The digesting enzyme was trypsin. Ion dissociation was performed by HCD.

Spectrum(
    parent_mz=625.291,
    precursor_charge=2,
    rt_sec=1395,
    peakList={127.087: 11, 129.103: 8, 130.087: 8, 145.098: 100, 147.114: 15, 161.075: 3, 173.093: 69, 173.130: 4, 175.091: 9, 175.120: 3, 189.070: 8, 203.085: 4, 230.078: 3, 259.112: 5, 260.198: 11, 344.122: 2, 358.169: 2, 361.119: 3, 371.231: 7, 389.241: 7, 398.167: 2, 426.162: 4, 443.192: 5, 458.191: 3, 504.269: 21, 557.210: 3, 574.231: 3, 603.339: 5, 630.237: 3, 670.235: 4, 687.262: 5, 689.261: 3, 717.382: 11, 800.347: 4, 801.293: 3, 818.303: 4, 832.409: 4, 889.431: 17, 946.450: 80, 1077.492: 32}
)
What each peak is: 147.11: y1, 260.20: y2, 389.24: y3, 504.27: y4, 603.34: y5, 717.38: y6, 832.41: y7, 889.43: y8, 946.45: y9, 1077.49: y10, 173.09: b2, 129.10: y1-H2O, 130.09: y1-NH3, 371.23: y3-H2O, 145.10: a2, 161.08: int. MG-CO, 175.09: int. AM-CO, 189.07: int. MG, 203.09: int. AM, 230.08: int. DN, 344.12: int. GGDN, 361.12: int. MGGD, 458.19: int. NVDE
What it could be:
1) TAMGGDNVDEIK: 99%
Modifications: none
Molecular formula: C50H84N14O21S
Monoisotopic mass: 1248.5656 Da
Backbone bonds with an ion: 10 of 11
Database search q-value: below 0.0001
Neutral mass: 1248.567 Da
Residues whose order the peaks leave open: T1-A2